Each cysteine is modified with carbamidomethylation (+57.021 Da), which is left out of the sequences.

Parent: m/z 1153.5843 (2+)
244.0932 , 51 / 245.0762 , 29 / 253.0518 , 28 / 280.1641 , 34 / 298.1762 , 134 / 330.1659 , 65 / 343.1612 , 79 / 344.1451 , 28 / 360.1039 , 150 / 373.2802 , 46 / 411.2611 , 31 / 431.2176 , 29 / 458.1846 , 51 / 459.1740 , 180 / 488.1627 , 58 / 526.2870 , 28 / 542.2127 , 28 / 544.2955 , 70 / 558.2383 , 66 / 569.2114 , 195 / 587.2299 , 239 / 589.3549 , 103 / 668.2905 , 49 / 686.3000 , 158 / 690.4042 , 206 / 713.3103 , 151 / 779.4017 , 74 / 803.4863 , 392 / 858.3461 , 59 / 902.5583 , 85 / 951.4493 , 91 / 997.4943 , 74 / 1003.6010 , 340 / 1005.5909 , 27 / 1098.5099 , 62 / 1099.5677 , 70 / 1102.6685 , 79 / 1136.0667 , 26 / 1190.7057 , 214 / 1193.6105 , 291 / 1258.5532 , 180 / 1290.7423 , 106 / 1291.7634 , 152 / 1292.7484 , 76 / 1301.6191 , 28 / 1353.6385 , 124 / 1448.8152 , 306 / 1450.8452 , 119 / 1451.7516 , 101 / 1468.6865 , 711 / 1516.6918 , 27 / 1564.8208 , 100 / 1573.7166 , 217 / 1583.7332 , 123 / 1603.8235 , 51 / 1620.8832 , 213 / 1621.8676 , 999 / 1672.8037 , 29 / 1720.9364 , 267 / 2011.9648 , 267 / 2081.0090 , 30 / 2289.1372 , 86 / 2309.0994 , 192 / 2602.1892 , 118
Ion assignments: 373.2802 (y3 +LLK), 589.3549 (y5 +SE), 690.4042 (y6 +T), 803.4863 (y7 +L), 902.5583 (y8 +V), 1003.6010 (y9 +T), 1102.6685 (y10 +V), 1290.7423 (y12 +TS), 1448.8152 (y14 +GT), 1620.8832 (y16 +GD), 343.1612 (b3 +VQD), 458.1846 (b4 +D), 587.2299 (b5 +E), 686.3000 (b6 +V), 858.3461 (b8 +GD), 668.2905 (b6-H2O), 330.1659 (internal SEL), 344.1451 (internal DEV), 360.1039 (internal DDE), 459.1740 (internal DDEV), 488.1627 (internal QDDE)
Likeliest peptide: VQDDEVGDGTTSVTVLTSELLK [almost certain]
Molecular formula: C97H164N24O40 | Theoretical neutral mass: 2305.1537 Da | Cleavages seen: 13 of 21 | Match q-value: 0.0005 | Measured neutral mass: 2305.154 Da | Residues the ladder does not order: V1-D3, G7-D8, G9-T10, T11-S12, S18-E19, L20-K22

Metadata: This one is from Nematostella vectensis. The protein sample was treated with trypsin for digestion. The instrument in this experiment was Q Exactive. Charge deconvolution was applied to those fragments whose charge was readable.